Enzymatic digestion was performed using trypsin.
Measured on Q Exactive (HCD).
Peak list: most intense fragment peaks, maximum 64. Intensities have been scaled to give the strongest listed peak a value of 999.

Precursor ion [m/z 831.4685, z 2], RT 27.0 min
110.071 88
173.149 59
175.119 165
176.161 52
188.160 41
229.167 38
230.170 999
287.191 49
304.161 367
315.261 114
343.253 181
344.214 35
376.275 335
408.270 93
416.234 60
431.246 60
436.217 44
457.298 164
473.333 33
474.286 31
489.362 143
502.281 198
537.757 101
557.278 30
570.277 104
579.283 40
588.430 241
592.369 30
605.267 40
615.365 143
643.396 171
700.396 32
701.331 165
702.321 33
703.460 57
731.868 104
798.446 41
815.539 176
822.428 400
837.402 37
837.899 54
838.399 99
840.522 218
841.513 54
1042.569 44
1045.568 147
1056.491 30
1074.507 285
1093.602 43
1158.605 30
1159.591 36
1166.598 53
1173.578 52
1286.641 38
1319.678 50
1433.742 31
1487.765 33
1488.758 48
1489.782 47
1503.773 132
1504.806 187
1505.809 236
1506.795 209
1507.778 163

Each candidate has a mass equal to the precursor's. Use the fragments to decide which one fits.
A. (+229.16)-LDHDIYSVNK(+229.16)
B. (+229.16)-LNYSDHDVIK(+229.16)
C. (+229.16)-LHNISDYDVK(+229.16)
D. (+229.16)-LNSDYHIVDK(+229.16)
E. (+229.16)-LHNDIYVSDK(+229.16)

Option B, (+229.16)-LNYSDHDVIK(+229.16). b and y ions with a match: 4 for A, 14 for B, 4 for C, 8 for D and 4 for E.

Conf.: 0.99
Assigned peaks:
Imm-H	110.071
tag ion	230.170
a1	315.261
b1	343.253
y1	376.275
b2	457.298
y2	489.362
b7^2	537.757
y3	588.430
a3	592.369
y4	703.460
b5	822.428
y5	840.522
y7	1042.569
b7-H2O	1056.491
b7	1074.507
b8	1173.578
b9	1286.641
y9	1319.678